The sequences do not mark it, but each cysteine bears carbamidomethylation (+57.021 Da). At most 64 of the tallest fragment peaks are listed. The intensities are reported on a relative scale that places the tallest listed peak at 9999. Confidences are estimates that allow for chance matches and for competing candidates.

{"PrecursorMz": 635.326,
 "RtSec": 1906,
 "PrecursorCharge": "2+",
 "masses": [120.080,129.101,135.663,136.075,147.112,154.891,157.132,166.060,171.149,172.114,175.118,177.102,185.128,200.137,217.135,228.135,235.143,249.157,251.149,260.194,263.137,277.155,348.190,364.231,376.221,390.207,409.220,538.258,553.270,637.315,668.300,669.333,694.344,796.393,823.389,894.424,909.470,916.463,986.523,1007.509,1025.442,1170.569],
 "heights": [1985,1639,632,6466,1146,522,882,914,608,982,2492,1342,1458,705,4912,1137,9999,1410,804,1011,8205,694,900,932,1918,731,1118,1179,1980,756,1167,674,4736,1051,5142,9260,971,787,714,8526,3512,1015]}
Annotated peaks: a2 235.143 | y8 894.424 | y9 1007.509 | b2 263.137 | Y immonium 136.075 | y7 823.389 | y6 694.344 | y1 175.118 | b3 376.221 | int LA 185.128 | int YL-CO 249.157 | y4 538.258 | y3 409.220 | y10 1170.569 | int YLA 348.190 | int LA-CO 157.132 | int YL 277.155
Best hit: VYLAQ[+0.9840]GVEAYR (confidence 99%)
Molecular formula: C58H88N14O18 | Explained intensity: 67% | Cleavages seen: 8 of 10 | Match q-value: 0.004 | Precursor neutral mass: 1268.637 Da | Order not shown by the fragments: G6-V7, A9-Y10

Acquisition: The enzyme used for digestion was trypsin. The instrument was Orbitrap Exploris 480, and the fragmentation method was HCD.